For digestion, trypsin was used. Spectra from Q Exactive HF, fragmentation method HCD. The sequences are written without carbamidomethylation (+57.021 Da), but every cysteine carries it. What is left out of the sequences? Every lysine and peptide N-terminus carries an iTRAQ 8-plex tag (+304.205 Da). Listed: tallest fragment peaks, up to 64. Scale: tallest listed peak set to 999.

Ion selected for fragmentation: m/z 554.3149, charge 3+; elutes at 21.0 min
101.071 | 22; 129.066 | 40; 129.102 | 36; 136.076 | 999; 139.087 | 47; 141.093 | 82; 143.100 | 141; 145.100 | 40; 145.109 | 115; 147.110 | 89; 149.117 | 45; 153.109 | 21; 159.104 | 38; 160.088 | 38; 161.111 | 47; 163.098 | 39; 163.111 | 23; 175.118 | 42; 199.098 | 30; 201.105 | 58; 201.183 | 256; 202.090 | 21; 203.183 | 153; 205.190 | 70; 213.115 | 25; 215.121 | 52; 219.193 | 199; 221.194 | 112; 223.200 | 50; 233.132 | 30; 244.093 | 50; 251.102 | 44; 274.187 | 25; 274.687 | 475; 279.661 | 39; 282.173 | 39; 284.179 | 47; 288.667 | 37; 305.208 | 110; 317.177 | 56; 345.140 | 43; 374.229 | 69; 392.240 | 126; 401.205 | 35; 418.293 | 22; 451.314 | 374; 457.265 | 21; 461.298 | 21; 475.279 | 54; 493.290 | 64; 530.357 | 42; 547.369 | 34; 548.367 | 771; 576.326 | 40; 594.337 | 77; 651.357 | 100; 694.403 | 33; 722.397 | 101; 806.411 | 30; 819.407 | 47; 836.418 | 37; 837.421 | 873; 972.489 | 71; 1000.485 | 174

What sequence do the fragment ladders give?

With a charge of 3+, the precursor at m/z 554.3149 amounts to 1659.923 Da as a neutral molecule.

Starting from a proton (1.007), the b series reads from the N-terminus:
b1 392.240: +391.233 = S with the terminal +304.21
b2 493.290: +101.050 = T
b3 594.337: +101.047 = T
b4 651.357: +57.020 = G
b5 722.397: +71.040 = A
b6 837.421: +115.024 = D
b7 1000.485: +163.064 = Y
Last b -> MH+ - H2O (whole peptide): 642.43 = an unassigned stretch

Together the steps give STTGADY{642.43}, with each open stretch written as its mass.

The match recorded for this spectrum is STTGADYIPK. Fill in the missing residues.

Gap 642.43 -> IPK(itraq8) (642.437)
Total: 1659.929 Da calculated, 1659.923 Da from the precursor.

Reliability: secure, 99%
Peak annotations: 136.076 (Imm-Y); 837.421 (b6); 548.367 (y2); 274.687 (y2++); 451.314 (y1); 1000.485 (b7); 392.240 (b1); 305.208 (tag ion); 722.397 (b5); 651.357 (b4); 594.337 (b3); 972.489 (a7); 493.290 (b2); 475.279 (b2-H2O); 244.093 (internal GAD); 819.407 (b6-H2O); 345.140 (internal TGAD); 530.357 (y2-H2O); 576.326 (b3-H2O); 129.066 (internal GA); 694.403 (a5); 101.071 (internal GA-CO)